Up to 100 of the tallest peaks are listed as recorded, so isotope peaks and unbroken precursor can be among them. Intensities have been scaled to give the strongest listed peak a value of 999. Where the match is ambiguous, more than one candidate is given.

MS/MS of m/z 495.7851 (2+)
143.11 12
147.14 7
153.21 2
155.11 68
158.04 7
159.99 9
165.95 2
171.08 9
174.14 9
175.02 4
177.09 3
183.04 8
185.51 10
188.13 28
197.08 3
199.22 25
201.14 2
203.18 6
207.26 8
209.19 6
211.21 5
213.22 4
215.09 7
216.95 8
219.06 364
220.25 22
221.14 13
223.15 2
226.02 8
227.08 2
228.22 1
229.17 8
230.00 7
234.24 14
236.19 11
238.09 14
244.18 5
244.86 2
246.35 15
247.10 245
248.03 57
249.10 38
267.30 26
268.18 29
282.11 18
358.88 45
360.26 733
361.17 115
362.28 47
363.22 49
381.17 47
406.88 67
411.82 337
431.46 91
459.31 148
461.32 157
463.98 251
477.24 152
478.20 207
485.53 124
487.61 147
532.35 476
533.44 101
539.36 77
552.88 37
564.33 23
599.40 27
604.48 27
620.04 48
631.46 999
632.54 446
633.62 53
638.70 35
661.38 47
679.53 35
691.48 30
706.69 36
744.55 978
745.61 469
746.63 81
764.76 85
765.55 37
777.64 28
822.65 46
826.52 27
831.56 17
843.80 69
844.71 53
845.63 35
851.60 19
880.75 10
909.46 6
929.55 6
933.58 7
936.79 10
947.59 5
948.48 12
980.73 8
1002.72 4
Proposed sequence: M(ox)VIVASGAVK
Confidence: 99%
PTMs: oxidation on M1
Matched intensity: 66%
Backbone bonds with an ion: 4 of 9
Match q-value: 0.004
Neutral mass: 989.556 Da
Order taken from the database: M1-V2, S6-K10
Peak identities: 219.06 a2, 247.10 b2, 360.26 b3, 361.17 b3 M+1, 431.46 a4, 459.31 b4, 461.32 y5, 487.61 parent-NH3++, 532.35 y6, 533.44 y6 M+1, 599.40 b6-H2O, 631.46 y7, 632.54 y7 M+1, 744.55 y8, 745.61 y8 M+1

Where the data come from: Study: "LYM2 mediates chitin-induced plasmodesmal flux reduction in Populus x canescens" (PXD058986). Organism of origin: Populus tremula x Populus alba. The sample: strain: INRA 717-1B4; material: leaf; extract: chitin bead affinity pull-down, SDS-PAGE gel slice in-gel tryptic digest. Protease: trypsin. Run on LTQ Orbitrap Velos. Fragment tolerance: 0.5 m/z.